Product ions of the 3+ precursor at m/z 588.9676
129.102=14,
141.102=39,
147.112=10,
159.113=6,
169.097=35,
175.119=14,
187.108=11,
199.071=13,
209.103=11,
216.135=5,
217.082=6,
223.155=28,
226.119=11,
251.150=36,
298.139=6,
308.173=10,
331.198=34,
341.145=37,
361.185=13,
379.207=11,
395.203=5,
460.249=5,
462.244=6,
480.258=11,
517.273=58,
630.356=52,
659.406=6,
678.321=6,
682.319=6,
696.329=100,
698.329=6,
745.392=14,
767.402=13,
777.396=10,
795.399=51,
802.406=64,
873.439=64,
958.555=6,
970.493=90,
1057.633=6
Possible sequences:
* HIGATTDVPAGDIGVGER, 99%
Modifications: none; Monoisotopic mass: 1763.8802 Da; Precursor error: +0.4 ppm; Share of listed intensity explained: 86%; Backbone bonds with an ion: 14 of 17; Protein: NADP-specific glutamate dehydrogenase (gdhA, P55990); Residues: 153-170; Taxon: Helicobacter pylori; Stretches of unproven order: H1-I2, T6-D7, G16-E17
Matched peaks:
129.102=14 ?,
141.102=39 int(PA-CO),
147.112=10 ?,
159.113=6 ?,
169.097=35 int(PA),
175.119=14 y(1)+,
187.108=11 ?,
199.071=13 int(TD-H2O),
209.103=11 ?,
216.135=5 ?,
217.082=6 int(TD),
223.155=28 a(2)+,
226.119=11 int(PAG),
251.150=36 b(2)+,
298.139=6 ?,
308.173=10 b(3)+,
331.198=34 ?,
341.145=37 int(PAGD),
361.185=13 y(3)+,
379.207=11 b(4)+,
395.203=5 ?,
460.249=5 y(4)+,
462.244=6 b(5)-H2O+,
480.258=11 b(5)+,
517.273=58 y(5)+,
630.356=52 y(6)+,
659.406=6 ?,
678.321=6 b(7)-H2O+,
682.319=6 ?,
696.329=100 b(7)+,
698.329=6 ?,
745.392=14 y(7)+,
767.402=13 a(8)+,
777.396=10 b(8)-H2O+,
795.399=51 b(8)+,
802.406=64 y(8)+,
873.439=64 y(9)+,
958.555=6 ?,
970.493=90 y(10)+,
1057.633=6 ?

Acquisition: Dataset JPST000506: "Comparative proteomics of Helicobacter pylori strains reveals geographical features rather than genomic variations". Conditions of this sample: organism: Helicobacter pylori. Proteins were proteolysed with trypsin.